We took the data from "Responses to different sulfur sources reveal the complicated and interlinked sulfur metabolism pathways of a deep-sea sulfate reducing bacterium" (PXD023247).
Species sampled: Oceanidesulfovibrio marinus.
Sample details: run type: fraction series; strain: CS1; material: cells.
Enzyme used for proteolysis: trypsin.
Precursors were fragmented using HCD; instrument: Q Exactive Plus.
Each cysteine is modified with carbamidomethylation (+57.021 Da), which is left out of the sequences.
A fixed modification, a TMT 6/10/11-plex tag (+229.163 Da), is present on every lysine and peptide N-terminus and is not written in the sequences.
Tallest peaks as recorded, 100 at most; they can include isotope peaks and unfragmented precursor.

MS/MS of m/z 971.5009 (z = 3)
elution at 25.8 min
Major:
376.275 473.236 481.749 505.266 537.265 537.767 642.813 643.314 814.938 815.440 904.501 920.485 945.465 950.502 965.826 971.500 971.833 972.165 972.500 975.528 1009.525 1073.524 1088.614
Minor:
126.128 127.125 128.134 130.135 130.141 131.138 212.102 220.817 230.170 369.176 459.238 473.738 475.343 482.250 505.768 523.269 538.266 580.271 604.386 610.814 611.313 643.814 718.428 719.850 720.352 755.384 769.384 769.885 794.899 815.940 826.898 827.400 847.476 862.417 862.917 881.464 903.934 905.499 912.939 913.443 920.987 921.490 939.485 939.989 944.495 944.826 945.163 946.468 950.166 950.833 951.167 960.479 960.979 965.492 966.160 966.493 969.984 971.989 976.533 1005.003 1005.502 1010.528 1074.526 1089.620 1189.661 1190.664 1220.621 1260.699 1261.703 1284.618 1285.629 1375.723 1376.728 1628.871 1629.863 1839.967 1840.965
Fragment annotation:
- 126.128: tag reporter
- 127.125: tag reporter
- 128.134: tag reporter
- 130.135: tag reporter
- 130.141: tag reporter
- 131.138: tag reporter
- 212.102: int. PN
- 230.170: tag ion
- 369.176: int. PGVD
- 376.275: y1
- 473.236: b7++
- 473.738: b7++ iso1
- 475.343: y2
- 537.265: b8++
- 537.767: b8++ iso1
- 538.266: b8++ iso2
- 580.271: int. PNPGVD
- 604.386: y3
- 642.813: b10++
- 643.314: b10++ iso1
- 643.814: b10++ iso2
- 718.428: y4
- 719.850: b12++
- 720.352: b12++ iso1
- 769.384: b13++
- 769.885: b13++ iso1
- 814.938: y14++
- 815.440: y14++ iso1
- 815.940: y14++ iso2
- 826.898: b14++
- 827.400: b14++ iso1
- 847.476: y5
- 862.417: b15++
- 862.917: b15++ iso1
- 881.464: b7-CH4SO
- 903.934: b16-H2O++
- 904.501: y6
- 905.499: y6 iso1
- 912.939: b16++
- 913.443: b16++ iso1
- 920.485: y16++
- 920.987: y16++ iso1
- 921.490: y16++ iso2
- 945.465: b7
- 946.468: b7 iso1
- 950.166: parent-CH4SO+++
- 950.502: parent-CH4SO+++ iso1
- 950.833: parent-CH4SO+++ iso2
- 951.167: parent-CH4SO+++ iso3
- 960.479: b17-H2O++
- 960.979: b17-H2O++ iso1
- 965.492: parent-H2O+++
- 965.826: parent-NH3+++
- 966.160: parent-NH3+++ iso1
- 966.493: parent-NH3+++ iso2
- 971.500: parent+++
- 971.833: parent+++ iso1
- 972.165: parent+++ iso2
- 972.500: parent+++ iso3
- 975.528: y7
- 976.533: y7 iso1
- 1005.003: b18++
- 1005.502: b18++ iso1
- 1009.525: b8-CH4SO
- 1010.528: b8-CH4SO iso1
- 1073.524: b8
- 1074.526: b8 iso1
- 1088.614: y8
- 1089.620: y8 iso1
- 1189.661: y9
- 1190.664: y9 iso1
- 1220.621: b10-CH4SO
- 1260.699: y10
- 1261.703: y10 iso1
- 1284.618: b10
- 1285.629: b10 iso1
- 1375.723: y11
- 1376.728: y11 iso1
- 1628.871: y14
- 1629.863: y14 iso1
- 1839.967: y16
- 1840.965: y16 iso1
Potential peptides: {"TTAM[Oxidation]TGHQPNPGVDATLAGENEVK": 0.99}
Mods: oxidation on M4
Mass error: +2.0 ppm
Intensity explained: 88%
Bonds covered: 15 of 23
Protein: Indolepyruvate oxidoreductase subunit IorA (iorA, A0ABX6NCR0)
Location: 493-516
Residues whose order the peaks leave open: T1-H7, P9-N10, P11-G12